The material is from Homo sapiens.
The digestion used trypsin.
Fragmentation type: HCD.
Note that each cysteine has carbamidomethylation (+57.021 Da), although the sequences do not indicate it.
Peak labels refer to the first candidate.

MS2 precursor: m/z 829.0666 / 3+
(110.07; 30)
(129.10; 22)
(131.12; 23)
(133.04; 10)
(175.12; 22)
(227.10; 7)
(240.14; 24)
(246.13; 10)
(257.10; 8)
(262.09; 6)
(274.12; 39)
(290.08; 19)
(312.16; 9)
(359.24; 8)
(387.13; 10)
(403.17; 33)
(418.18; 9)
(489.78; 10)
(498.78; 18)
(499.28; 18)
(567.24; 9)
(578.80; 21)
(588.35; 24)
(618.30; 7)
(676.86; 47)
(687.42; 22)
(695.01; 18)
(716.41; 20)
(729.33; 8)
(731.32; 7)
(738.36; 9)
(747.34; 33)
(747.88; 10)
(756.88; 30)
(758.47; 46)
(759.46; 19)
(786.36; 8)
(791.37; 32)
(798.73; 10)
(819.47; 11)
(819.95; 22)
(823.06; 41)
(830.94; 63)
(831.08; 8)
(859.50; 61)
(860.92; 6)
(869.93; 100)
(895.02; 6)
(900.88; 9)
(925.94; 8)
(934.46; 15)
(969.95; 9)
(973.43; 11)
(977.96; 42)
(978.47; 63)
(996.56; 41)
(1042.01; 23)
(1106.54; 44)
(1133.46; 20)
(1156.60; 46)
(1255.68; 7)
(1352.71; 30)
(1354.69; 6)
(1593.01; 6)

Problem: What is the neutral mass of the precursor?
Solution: Taking the proton mass 1.00728 off the m/z and then multiplying by 3 gives 2484.178 Da.

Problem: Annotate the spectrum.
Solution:
110.07 imm. H
133.04 imm. C(cam)
175.12 y1
227.10 int EP
246.13 a2
262.09 int CE-CO
274.12 b2
290.08 int CE
359.24 y3
387.13 int PEC
403.17 b3
418.18 int CEK
489.78 y9-H2O 2+
498.78 y9 2+
499.28 y9 2+ 13C
567.24 b9 2+
578.80 y10 2+
588.35 y5
618.30 b5
676.86 y12 2+
687.42 y6
695.01 y18 3+
729.33 b6-H2O
747.34 b6
747.88 y13-H2O 2+
756.88 y13 2+
758.47 y7
791.37 y20 3+
823.06 precursor-H2O 3+
859.50 y8
860.92 y15-H2O 2+
869.93 y15 2+
925.94 y16-NH3 2+
934.46 y16 2+
973.43 b8
977.96 y17 2+
978.47 y17 2+ 13C
996.56 y9
1042.01 y18 2+
1106.54 y19 2+
1133.46 b9
1156.60 y10
1255.68 y11
1352.71 y12

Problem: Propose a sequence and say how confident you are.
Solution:
1) ICEKSEPECPVCHTAVTQAIR [near certain]